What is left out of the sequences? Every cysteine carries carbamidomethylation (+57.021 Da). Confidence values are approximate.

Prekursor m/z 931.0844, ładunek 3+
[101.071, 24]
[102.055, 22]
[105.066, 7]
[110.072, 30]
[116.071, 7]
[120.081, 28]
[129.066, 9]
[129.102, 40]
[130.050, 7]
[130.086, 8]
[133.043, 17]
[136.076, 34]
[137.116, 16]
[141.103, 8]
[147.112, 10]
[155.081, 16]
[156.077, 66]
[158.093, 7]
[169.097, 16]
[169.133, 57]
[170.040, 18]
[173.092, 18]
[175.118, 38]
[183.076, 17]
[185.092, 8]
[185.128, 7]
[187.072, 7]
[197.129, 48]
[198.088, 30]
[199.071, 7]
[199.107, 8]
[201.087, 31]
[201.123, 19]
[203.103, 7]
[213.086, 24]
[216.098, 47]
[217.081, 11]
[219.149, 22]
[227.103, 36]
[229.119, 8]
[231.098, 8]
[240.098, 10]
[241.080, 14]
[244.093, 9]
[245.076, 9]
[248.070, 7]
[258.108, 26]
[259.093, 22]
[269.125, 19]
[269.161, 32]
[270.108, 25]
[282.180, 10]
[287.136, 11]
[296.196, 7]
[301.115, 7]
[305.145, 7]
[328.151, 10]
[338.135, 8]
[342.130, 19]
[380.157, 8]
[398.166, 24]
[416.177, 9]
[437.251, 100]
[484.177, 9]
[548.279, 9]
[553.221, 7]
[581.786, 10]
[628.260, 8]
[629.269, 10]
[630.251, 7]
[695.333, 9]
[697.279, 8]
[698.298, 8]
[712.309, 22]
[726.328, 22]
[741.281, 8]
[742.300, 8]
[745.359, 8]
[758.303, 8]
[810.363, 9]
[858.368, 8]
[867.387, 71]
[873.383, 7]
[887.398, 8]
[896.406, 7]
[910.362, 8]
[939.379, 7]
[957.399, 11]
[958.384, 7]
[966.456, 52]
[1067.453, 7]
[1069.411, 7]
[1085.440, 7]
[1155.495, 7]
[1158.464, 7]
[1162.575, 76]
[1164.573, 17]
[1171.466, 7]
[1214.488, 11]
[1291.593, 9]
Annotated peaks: y1 +H at 156.077 | y2 +L at 269.161 | y4 +PA at 437.251 | y6 +EE at 695.333 | y7 +D at 810.363 | y8 +G at 867.387 | y9 +V at 966.456 | y11 +PV at 1162.575 | y11^2 at 581.786 | b2 +EA at 201.087 | b4 +SQ at 416.177 | y5-H2O at 548.279 | b2-H2O at 183.076 | b3-H2O at 270.108 | b4-H2O at 398.166 | a1 at 102.055 | a2 at 173.092 | EGG internal at 244.093 | ASQ-H2O internal at 269.125 | PAL internal at 282.180 | ASQ internal at 287.136 | PVV internal at 296.196 | EGGG internal at 301.115 | PET internal at 328.151 | imm(Q) at 101.071 | imm(H) at 110.072
Rank 1: EASQPETEGGGNSQQEPVVGDEEPALH [90%]
Error: +3.5 ppm
Protein: Metallo-beta-lactamase domain-containing protein 1 (MBLAC1, A4D2B0)
Location: 240-266
Neutral mass: 2790.231 Da
Order not shown by the fragments: E1-A2, S3-Q4, P5-E16, P17-V18, P24-A25

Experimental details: The origin of the sample is Homo sapiens. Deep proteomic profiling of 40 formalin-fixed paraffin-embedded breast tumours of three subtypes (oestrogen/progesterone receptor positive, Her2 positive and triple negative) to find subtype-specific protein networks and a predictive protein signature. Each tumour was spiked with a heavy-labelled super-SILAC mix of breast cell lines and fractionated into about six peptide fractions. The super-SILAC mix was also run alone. Sample conditions: material: breast tumour tissue (FFPE) spiked with super-SILAC mix. Note that fragmentation was by HCD.